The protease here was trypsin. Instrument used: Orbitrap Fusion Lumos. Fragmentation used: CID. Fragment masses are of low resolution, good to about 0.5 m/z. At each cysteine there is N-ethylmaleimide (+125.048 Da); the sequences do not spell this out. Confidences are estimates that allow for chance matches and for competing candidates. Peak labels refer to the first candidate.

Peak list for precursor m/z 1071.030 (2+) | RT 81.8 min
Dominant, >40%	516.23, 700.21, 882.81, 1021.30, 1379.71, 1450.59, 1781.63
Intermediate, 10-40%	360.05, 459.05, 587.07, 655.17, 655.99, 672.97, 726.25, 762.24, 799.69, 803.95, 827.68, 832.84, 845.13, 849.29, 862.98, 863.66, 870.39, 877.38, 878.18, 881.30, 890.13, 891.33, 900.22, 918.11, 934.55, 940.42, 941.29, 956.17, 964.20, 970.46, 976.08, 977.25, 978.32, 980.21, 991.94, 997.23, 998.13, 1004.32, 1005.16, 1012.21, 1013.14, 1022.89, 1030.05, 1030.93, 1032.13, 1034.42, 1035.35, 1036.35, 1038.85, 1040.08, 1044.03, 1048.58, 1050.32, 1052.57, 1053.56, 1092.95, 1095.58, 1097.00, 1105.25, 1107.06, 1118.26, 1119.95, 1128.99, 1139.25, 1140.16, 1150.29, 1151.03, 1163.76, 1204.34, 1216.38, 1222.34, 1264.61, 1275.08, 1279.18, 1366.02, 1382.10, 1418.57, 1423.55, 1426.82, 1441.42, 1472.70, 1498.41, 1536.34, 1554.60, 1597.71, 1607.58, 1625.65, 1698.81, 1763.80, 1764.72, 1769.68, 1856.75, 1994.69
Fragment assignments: y4 (360.05) | y5 +V (459.05) | y6 +G (516.23) | y7 +A (587.07) | y8 +L (700.21) | y9 +Y (863.66) | y10 +A (934.55) | y11 +S (1021.30) | y13 +NE (1264.61) | y14 +D (1379.71) | y15 +A (1450.59) | y16 +F (1597.71) | y17 +T (1698.81) | y18 +A (1769.68) | y19 +S (1856.75) | y20 2+ +A (964.20) | b8 (762.24) | b9 +D (877.38) | b14 (1441.42) | b15 +L (1554.60) | b16 +A (1625.65) | b18 +GV (1781.63) | b21 +AAA (1994.69) | b14-H2O (1423.55) | b16-H2O (1607.58) | b18-H2O (1763.80) | b18-NH3 (1764.72) | a9 (849.29) | b9 isotope (878.18)
Sequence: NVASATFADNESAYLAGVAAAK (confident)
Elemental formula: C93H145N25O33
Share of listed intensity explained: 44%
Cleavages seen: 17 of 21
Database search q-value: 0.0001
Neutral mass: 2140.045 Da
Residues the ladder does not order: N1-V2, N10-E11